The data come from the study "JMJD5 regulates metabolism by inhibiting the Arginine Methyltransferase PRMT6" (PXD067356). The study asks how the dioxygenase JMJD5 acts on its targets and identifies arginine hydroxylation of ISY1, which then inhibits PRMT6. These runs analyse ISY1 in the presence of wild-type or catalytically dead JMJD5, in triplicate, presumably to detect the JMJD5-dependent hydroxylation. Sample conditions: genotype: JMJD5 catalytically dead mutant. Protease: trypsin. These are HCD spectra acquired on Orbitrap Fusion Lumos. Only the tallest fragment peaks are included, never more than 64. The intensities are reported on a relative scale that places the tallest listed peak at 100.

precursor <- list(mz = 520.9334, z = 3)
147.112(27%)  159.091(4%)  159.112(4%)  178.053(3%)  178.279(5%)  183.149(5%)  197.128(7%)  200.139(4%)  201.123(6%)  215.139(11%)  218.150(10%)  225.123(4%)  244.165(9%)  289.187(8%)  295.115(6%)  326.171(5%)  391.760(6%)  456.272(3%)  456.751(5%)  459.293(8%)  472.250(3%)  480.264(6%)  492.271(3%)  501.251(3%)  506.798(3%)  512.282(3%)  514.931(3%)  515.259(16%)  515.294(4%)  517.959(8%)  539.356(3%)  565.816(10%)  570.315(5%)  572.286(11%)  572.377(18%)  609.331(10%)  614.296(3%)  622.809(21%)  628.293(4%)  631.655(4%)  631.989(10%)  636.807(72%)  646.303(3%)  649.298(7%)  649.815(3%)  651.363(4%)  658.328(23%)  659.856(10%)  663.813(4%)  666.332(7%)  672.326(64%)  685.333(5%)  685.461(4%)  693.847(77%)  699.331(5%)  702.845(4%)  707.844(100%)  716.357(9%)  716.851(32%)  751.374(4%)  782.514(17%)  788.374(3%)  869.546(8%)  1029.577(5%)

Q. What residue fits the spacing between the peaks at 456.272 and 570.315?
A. gap=114.043; residue=asparagine (N); residue mass=114.043

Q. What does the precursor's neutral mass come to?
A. The neutral mass is 1559.778 Da, from (m/z − 1.00728) × 3.

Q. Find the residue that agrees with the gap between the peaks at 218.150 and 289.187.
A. Gap of 71.037 observed, consistent with residue mass 71.037 for alanine (A).

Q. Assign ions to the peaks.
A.
147.112 → y1
159.091 → imm. W
200.139 → y2-H2O
201.123 → y2-NH3
218.150 → y2
289.187 → y3
456.272 → b3
456.751 → b6++
492.271 → b7++
514.931 → p-H2O+++
515.259 → p-NH3+++
570.315 → b4
572.286 → b8++
628.293 → b9-NH3++
636.807 → b9++
646.303 → y10++
649.298 → y6
663.813 → b10-NH3++
672.326 → b10++
693.847 → y11-H2O++
699.331 → b11-NH3++
702.845 → y11++
707.844 → b11++
788.374 → y7-NH3

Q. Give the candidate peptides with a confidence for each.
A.
- RIWNWRAC(cam)EAAK (confident)

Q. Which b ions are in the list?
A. b3, b4, b6, b7, b8, b9, b10 and b11.

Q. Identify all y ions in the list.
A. y1, y2, y3, y6, y10 and y11.

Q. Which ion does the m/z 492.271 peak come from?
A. The ion b7++ accounts for m/z 492.271: the first 7 residues (RIWNWRA), charge 2+.